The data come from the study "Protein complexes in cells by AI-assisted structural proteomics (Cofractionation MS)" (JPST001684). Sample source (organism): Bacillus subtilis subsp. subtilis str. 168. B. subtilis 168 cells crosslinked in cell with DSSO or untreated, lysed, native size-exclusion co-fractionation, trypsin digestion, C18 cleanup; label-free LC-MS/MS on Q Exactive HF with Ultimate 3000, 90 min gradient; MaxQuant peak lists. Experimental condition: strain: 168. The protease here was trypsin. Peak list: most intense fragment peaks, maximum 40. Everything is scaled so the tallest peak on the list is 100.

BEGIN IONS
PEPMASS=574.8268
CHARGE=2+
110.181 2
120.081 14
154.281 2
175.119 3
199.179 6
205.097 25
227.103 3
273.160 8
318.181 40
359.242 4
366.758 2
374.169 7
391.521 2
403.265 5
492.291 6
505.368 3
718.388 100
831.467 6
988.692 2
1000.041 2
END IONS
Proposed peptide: FGLIPEFIGR
Probability: 99%
Calculated mass: 1147.6390 Da; Intensity explained: 84%; From protein: ATP-dependent Clp protease ATP-binding subunit ClpX (clpX, P50866); Protein positions: 292-301; Species: Bacillus subtilis; Neutral mass: 1147.639 Da
Fragment matches:
  175.119 y1
  492.291 y4
  718.388 y6
  831.467 y7
  205.097 b2
  318.181 b3
  227.103 int(PE)
  374.169 int(PEF)
  120.081 immonium F